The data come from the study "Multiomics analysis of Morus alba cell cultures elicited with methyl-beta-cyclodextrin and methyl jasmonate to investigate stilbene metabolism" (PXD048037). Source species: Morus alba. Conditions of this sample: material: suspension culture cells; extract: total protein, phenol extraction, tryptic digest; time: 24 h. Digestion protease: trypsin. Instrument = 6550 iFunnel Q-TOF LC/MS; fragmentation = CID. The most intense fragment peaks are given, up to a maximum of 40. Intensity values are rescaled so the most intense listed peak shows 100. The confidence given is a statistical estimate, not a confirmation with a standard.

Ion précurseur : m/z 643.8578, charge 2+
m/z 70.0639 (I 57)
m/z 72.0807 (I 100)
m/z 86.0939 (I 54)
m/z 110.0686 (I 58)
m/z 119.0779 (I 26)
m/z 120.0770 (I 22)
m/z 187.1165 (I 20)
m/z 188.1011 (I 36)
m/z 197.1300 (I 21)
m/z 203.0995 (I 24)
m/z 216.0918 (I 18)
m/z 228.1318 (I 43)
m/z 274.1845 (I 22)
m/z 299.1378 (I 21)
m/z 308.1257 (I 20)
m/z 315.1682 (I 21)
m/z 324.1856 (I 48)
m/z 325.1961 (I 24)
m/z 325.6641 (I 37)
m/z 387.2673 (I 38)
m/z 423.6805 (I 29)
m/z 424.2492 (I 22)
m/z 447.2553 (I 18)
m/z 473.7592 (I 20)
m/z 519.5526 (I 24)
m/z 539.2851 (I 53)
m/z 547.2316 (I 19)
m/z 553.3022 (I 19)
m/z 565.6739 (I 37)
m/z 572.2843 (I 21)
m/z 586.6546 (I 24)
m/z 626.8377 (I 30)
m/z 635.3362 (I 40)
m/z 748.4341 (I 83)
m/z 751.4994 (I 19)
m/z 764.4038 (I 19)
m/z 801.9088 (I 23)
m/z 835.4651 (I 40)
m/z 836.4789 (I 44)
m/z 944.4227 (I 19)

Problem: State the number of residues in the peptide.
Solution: It contains 11 residues.

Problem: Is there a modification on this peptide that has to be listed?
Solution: Yes, cyclisation to pyroglutamate on the N-terminus.

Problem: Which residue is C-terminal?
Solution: R = arginine.

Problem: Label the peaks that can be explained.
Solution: 72.0807: V immonium, 748.4341: y6, 70.0639: P immonium, 86.0939: L/I immonium, 539.2851: b5, 324.1856: b3, 228.1318: int VQ, 835.4651: y7, 635.3362: p-NH3++, 387.2673: y3, 274.1845: y2, 197.1300: a2, 473.7592: y8-NH3++

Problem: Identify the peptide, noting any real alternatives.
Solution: (pyro)-QIVQSPTYIVR 0.95

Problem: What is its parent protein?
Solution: Aspartic proteinase nepenthesin-1 (L484_023982, W9R8P6, Morus notabilis), residues 93 to 103.

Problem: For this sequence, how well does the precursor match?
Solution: Using the theoretical m/z of 643.8588, one obtains an error of -1.5 ppm.

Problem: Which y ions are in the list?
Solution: y2, y3, y6 and y7.